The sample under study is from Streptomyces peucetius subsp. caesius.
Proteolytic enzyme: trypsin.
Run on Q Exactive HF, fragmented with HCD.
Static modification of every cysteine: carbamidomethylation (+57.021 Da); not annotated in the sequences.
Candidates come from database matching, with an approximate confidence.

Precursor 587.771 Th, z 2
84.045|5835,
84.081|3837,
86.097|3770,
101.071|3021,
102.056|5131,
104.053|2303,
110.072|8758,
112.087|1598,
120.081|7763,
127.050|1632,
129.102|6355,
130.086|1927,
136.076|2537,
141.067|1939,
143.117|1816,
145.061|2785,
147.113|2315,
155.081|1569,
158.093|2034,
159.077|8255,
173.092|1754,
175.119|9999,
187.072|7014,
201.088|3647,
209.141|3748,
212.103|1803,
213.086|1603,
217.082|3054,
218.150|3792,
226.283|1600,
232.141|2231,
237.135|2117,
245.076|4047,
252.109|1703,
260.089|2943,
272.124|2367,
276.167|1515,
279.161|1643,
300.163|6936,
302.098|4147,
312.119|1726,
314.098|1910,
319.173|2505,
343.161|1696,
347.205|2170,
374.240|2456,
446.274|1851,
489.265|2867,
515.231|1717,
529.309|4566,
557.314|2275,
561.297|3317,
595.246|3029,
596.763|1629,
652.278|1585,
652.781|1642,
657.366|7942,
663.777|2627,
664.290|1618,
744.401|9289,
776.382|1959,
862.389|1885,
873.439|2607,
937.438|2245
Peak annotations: 84.045 = immonium E-H2O | 86.097 = immonium L/I | 102.056 = immonium E | 112.087 = immonium R-NH3 | 158.093 = y1-NH3 | 159.077 = a2 | 175.119 = y1 | 187.072 = b2 | 232.141 = y2 | 302.098 = b3 | 319.173 = y3 | 529.309 = y5 | 657.366 = y7 | 744.401 = y8 | 873.439 = y9
Suggested sequence: DADESAGPLSGR
Assignment confidence: near certain, 99%
Other candidates: none in contention
Precursor neutral mass: 1173.527 Da; Stretches of unproven order: D1-A2, A6-G7, P8-L9